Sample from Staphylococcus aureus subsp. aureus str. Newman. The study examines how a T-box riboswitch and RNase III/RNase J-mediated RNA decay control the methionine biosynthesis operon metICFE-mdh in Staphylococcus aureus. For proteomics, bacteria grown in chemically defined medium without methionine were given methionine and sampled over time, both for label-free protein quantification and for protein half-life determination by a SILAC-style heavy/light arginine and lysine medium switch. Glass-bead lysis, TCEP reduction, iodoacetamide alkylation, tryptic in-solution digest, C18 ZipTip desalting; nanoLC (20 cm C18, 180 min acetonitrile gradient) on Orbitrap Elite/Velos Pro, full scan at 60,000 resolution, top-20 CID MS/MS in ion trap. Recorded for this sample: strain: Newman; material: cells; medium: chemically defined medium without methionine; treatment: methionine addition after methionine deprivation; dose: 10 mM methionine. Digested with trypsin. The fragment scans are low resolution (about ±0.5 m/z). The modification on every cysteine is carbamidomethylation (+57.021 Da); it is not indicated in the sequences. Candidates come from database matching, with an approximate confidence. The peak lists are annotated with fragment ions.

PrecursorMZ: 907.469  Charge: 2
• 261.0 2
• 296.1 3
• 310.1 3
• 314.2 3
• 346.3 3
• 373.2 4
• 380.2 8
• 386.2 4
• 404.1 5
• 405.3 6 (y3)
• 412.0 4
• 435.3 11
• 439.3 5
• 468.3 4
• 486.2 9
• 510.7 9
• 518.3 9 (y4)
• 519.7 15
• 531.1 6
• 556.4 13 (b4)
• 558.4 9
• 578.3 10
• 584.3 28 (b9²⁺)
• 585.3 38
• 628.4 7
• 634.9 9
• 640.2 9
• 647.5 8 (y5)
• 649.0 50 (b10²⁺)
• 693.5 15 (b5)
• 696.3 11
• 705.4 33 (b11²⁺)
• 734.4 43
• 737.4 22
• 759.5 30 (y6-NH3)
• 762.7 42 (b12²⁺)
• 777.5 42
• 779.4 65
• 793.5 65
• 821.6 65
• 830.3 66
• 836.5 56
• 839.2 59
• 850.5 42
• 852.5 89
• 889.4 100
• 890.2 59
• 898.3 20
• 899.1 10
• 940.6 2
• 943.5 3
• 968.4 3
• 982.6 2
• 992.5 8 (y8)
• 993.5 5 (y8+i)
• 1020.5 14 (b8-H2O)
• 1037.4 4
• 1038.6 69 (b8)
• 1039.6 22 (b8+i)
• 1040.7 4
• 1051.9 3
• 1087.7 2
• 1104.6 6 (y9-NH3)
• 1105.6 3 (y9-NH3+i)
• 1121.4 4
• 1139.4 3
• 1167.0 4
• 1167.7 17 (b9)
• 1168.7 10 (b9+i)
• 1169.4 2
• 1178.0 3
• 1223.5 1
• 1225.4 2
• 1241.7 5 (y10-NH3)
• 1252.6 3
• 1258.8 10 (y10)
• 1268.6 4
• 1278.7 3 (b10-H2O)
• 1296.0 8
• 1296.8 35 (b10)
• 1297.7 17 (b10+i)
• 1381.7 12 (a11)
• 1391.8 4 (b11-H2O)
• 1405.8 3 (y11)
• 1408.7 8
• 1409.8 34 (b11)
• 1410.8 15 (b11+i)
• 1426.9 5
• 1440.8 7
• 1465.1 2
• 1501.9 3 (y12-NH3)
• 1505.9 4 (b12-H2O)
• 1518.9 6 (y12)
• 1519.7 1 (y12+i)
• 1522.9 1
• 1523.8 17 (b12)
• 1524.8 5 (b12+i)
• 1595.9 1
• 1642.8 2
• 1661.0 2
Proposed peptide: R[+10.0083]ELFHETDEEINK[+8.0142]K[+8.0142] (firm, 99%)
Molecular formula: C59[13C]18H122N14[15N]8O27
Organism: Staphylococcus aureus